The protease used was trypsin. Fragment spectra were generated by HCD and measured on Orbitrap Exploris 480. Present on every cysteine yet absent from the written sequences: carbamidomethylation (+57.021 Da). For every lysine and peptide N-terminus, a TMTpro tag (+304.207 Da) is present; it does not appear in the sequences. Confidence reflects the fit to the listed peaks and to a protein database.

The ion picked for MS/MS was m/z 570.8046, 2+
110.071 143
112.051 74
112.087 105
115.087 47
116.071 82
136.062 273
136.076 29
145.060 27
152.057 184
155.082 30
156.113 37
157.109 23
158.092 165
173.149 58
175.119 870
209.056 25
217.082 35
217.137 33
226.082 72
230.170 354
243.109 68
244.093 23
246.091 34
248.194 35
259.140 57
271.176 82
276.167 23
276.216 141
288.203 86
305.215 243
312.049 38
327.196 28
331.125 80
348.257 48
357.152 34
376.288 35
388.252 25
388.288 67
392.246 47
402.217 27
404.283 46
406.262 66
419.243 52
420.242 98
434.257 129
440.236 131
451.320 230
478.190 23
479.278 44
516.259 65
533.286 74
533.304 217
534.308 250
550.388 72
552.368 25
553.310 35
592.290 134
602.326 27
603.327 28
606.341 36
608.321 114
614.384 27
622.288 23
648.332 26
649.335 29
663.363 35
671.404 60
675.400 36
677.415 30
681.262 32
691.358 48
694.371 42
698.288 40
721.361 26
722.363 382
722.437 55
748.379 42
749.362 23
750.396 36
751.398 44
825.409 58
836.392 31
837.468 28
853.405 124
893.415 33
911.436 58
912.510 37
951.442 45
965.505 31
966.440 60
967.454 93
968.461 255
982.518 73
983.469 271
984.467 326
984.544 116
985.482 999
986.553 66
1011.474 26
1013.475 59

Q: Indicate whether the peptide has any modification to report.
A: No, none.

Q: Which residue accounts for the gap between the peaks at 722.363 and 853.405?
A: The residue matching the gap of 131.042 is methionine (M), residue mass 131.040.

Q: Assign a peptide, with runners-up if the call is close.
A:
  SSENMIR (99%)

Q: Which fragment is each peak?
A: imm. R-NH3 at 112.087, y1-H2O+ at 157.109, y1-NH3+ at 158.092, y1+ at 175.119, y2-NH3+ at 271.176, y2+ at 288.203, cleaved tag at 305.215, internal SEN at 331.125, b1+ at 392.246, y3-NH3+ at 402.217, y3+ at 419.243, b2+ at 479.278, y4-NH3+ at 516.259, y4+ at 533.286, b3+ at 608.321, a4+ at 694.371, b4+ at 722.363, y6+ at 749.362, a5+ at 825.409, b5+ at 853.405